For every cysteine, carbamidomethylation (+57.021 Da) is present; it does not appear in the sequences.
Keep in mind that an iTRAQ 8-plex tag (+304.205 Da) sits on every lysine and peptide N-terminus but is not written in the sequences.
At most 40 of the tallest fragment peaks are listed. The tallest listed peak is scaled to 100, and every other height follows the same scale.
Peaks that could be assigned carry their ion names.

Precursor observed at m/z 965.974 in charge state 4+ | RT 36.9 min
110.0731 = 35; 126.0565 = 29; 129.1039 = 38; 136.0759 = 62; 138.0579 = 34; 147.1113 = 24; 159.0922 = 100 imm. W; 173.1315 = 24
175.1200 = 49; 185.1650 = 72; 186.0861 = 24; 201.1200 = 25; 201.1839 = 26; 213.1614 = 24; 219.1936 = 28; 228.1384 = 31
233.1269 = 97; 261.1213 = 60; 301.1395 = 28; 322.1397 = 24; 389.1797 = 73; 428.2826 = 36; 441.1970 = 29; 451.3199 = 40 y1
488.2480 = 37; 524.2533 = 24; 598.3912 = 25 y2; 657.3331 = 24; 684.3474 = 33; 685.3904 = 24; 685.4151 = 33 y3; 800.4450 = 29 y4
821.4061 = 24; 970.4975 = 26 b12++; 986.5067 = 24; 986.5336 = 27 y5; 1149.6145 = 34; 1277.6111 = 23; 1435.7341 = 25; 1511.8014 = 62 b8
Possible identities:
  KADMVNEDLLSDGTNENESGFWDSFK: 90%
Modifications: only the fixed ones | Monoisotopic mass: 3859.8979 Da | Intensity explained: 23% | Bonds covered: 7 of 25 | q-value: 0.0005 | Source protein: UDP-glucose glycoprotein glucosyltransferase 1 (UGGT1, A0ABI7YAP5) | Species: Felis catus | Residues whose order the peaks leave open: K1-D8, L9-D12, G13-F21

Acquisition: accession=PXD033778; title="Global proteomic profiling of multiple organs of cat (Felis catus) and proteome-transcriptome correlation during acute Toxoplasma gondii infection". Material from Felis catus was analysed. Experimental condition: time: 7 days post-infection. The protease used was trypsin. The data come from TripleTOF 5600.